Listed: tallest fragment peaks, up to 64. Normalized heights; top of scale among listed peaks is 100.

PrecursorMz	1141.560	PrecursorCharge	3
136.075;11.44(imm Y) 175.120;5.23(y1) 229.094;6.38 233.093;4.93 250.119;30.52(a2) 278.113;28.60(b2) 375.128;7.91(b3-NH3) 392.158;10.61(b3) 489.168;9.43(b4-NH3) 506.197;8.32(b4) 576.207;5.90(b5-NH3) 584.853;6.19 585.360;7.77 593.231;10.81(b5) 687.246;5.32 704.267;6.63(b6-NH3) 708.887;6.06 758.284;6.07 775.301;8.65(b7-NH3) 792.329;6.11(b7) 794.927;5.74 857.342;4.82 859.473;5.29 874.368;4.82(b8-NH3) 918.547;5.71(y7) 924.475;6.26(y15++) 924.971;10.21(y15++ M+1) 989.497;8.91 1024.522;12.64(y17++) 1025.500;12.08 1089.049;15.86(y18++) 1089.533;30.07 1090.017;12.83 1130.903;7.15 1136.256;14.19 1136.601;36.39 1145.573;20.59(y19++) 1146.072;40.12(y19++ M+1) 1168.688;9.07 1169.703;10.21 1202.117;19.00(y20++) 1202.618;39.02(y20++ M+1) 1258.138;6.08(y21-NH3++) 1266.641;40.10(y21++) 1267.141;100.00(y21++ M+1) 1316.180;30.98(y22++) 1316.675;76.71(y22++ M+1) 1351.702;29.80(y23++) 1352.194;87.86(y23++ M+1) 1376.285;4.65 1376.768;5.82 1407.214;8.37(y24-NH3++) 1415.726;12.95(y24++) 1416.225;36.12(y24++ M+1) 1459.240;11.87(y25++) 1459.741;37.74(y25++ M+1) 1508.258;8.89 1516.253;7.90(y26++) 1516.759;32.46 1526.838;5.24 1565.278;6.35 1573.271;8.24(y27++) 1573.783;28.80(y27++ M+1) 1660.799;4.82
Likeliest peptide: NYNNSQAVEIIEAEMEATPERDEILQFIR
Assignment confidence: 99%
Formula: C147H232N40O52S
Monoisotopic mass: 3421.6460 Da
Protein: Acyl-(Acyl-carrier-protein)--UDP-N-acetylglucosamine O-acyltransferase (Celly_2967, F0RCQ2)
Residues: 219-247
Precursor neutral mass: 3421.658 Da
Stretches of unproven order: N1-Y2, A13-E14, M15-D22, E23-I28

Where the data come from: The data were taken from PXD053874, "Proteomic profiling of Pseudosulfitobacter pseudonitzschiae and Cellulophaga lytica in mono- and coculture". The study's record names Cellulophaga lytica and Pseudosulfitobacter pseudonitzschiae. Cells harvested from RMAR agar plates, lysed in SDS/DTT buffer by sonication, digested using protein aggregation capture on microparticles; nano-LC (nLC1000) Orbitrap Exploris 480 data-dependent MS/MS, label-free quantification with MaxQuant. Sample conditions: material: cells from agar colonies; medium: RMAR agar (1.2% agar). Digestion was done with trypsin. Precursors were fragmented using HCD; instrument: Orbitrap Exploris 480.